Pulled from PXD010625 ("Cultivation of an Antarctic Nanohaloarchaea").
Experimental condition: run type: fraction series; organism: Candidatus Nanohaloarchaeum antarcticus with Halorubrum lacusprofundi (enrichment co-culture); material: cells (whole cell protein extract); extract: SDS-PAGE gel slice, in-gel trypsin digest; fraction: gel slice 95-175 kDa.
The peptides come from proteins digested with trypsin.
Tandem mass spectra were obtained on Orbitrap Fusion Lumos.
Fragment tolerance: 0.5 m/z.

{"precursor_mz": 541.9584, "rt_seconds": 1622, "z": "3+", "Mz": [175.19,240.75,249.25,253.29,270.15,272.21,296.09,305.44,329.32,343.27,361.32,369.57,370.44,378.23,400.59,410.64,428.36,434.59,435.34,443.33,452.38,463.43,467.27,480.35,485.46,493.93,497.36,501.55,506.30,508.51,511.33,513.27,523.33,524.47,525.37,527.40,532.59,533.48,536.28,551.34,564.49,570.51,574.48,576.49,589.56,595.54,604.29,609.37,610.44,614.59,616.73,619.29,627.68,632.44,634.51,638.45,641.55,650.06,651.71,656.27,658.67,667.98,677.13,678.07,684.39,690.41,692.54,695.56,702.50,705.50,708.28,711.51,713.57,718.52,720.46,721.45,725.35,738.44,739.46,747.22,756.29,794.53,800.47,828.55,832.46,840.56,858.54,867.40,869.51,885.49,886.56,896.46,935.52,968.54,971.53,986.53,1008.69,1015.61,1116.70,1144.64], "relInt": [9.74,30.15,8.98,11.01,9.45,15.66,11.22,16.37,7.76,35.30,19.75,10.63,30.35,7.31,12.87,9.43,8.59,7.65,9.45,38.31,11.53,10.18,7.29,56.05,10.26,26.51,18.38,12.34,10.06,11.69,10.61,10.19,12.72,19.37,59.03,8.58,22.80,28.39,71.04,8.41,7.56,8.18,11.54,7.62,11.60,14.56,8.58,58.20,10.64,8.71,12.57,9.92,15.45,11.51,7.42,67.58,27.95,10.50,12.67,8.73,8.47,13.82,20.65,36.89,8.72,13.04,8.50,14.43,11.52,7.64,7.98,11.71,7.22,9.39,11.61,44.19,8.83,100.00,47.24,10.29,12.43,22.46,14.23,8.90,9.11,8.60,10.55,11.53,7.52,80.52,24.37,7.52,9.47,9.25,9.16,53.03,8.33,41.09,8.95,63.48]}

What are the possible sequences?
IRPSAITFEEHAPR 0.99

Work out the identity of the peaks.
[(175.19, "y1"), (272.21, "y2"), (343.27, "y3"), (480.35, "y4"), (240.75, "y4(2+)"), (609.37, "y5"), (738.44, "y6"), (885.49, "y7"), (443.33, "y7(2+)"), (986.53, "y8"), (493.93, "y8(2+)"), (678.07, "y12(2+)"), (270.15, "b2"), (525.37, "b5"), (638.45, "b6"), (370.44, "b7(2+)"), (1015.61, "b9"), (508.51, "b9(2+)"), (1144.64, "b10"), (641.55, "b11(2+)"), (677.13, "b12(2+)"), (725.35, "b13(2+)"), (869.51, "b8-NH3"), (497.36, "a5"), (721.45, "b7-H2O or y6-NH3"), (536.28, "parent-H2O(3+)"), (610.44, "y5 M+1")]

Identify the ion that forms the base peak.
m/z 738.44 is assigned as y6, that is, the last 6 residues (EEHAPR), charge 1+.

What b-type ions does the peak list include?
b2, b5, b6, b7, b9, b10, b11, b12 and b13.